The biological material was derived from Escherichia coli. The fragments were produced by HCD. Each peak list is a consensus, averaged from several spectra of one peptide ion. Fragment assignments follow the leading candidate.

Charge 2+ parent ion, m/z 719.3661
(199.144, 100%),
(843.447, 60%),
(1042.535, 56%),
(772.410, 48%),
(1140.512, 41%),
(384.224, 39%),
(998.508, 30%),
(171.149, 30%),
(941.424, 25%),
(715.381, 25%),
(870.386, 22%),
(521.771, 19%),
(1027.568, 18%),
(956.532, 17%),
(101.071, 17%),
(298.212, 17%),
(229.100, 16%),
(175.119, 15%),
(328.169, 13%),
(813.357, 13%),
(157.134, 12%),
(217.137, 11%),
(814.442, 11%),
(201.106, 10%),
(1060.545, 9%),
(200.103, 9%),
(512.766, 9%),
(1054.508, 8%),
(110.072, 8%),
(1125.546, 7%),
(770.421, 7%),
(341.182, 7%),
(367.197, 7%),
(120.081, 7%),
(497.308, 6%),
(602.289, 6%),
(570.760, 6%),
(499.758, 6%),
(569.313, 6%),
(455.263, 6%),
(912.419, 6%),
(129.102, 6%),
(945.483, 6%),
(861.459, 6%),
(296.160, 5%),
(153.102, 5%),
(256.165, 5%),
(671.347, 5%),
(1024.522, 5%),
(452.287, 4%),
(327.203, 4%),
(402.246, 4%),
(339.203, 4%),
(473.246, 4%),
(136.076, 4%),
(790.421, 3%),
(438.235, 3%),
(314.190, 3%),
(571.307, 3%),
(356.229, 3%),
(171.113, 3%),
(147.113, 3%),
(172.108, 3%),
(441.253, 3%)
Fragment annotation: y1 175.119, y3 402.246, y7 870.386, y8 941.424, y9 1054.508, y10 1125.546, b4 384.224, b5 497.308, y7-H3PO4 772.410, y8-H3PO4 843.447, y9-H3PO4 956.532, y10-H3PO4 1027.568, b3-NH3 296.160, b4-NH3 367.197, a2 157.134, a4 356.229, internal-AIA 256.165, internal-IAGP 339.203, Imm-Q 101.071, Imm-F 120.081
Candidates:
  ALQAIAGPFS(+79.97)QVR [99%]
Mods: phosphorylation on S10
Theoretical neutral mass: 1436.7177 Da
Intensity explained: 38%
From protein: KHG/KDPG aldolase (eda, P0A955)
Species: Escherichia coli
Residues the ladder does not order: A1-Q3, G7-S10, Q11-V12